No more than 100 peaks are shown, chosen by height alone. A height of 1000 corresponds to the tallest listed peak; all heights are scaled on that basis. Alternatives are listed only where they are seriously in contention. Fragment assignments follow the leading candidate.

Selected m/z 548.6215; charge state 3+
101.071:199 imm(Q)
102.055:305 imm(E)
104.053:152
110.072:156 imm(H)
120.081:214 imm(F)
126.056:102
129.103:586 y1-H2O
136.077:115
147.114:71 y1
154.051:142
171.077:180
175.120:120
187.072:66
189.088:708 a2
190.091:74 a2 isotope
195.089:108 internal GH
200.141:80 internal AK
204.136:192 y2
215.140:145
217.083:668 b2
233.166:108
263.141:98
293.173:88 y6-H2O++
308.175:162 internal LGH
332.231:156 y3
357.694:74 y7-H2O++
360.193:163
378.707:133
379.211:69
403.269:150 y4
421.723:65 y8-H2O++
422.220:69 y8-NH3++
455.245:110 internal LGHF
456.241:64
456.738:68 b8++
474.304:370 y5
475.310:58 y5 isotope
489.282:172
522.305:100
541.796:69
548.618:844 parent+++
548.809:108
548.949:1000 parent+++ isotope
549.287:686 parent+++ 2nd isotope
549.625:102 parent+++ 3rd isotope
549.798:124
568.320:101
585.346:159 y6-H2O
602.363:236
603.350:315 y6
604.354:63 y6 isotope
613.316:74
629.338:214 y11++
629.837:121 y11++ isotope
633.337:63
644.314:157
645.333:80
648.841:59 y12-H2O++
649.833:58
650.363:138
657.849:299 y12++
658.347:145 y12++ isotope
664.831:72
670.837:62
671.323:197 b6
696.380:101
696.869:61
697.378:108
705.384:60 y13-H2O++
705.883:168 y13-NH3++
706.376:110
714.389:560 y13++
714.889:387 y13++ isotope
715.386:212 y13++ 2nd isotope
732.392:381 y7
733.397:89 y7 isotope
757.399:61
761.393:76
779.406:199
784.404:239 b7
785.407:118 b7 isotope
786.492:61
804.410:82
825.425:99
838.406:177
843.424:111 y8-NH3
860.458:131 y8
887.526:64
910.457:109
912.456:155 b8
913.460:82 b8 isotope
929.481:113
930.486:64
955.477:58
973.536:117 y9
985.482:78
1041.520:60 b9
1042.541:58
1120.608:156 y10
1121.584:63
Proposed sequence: SELGHFLQEEAAKGK [firm, 99%]
Mods: none | Molecular formula: C72H114N20O24 | Calculated monoisotopic mass: 1642.8315 Da | Mass error: +6.8 ppm | Explained intensity: 70% | Bond coverage: 13 of 14 | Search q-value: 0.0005 | Neutral mass: 1642.843 Da

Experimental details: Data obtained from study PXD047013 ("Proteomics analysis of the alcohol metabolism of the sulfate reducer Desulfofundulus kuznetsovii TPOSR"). In terms of species, the sample is from Desulfofundulus sp. TPOSR. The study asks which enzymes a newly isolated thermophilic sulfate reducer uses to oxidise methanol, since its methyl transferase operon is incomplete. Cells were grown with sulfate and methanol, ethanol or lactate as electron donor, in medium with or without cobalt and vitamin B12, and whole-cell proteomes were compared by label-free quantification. Conditions of this sample: strain: TPOSR (DSM 110707); genome: GCF_011393055.1; material: cells; treatment: methanol (20 mM) as electron donor; time: mid-exponential phase. Proteins were cut into peptides with trypsin. Acquisition details: instrument Orbitrap Exploris 480, fragmentation HCD.